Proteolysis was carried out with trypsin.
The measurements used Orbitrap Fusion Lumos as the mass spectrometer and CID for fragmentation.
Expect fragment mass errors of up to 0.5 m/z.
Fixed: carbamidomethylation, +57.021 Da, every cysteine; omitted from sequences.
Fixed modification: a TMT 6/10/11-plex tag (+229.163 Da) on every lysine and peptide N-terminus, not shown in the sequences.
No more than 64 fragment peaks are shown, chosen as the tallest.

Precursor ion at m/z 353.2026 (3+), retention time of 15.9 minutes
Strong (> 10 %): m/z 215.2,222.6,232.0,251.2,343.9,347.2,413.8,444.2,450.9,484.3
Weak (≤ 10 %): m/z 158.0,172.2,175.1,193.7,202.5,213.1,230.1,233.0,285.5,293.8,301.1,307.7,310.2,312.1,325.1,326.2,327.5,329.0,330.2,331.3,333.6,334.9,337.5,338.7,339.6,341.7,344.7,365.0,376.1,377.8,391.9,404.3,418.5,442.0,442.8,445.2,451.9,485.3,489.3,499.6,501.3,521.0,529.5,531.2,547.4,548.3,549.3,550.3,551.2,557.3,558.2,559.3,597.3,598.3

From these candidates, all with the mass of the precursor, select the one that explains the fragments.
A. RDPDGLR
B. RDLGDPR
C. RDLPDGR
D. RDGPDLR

Answer: C
For the b and y ions, the match counts are 7 for A, 9 for B, 12 for C and 8 for D.

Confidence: almost certain
Fragment matches:
175.1,y1
232.0,y2
347.2,y3
444.2,y4
222.6,y4²⁺
557.3,y5
251.2,b2²⁺
307.7,b3²⁺
413.8,b5²⁺
215.2,y2-NH3
484.3,b2-NH3
445.2,y4 iso1
485.3,b2-NH3 iso1
558.2,y5 iso1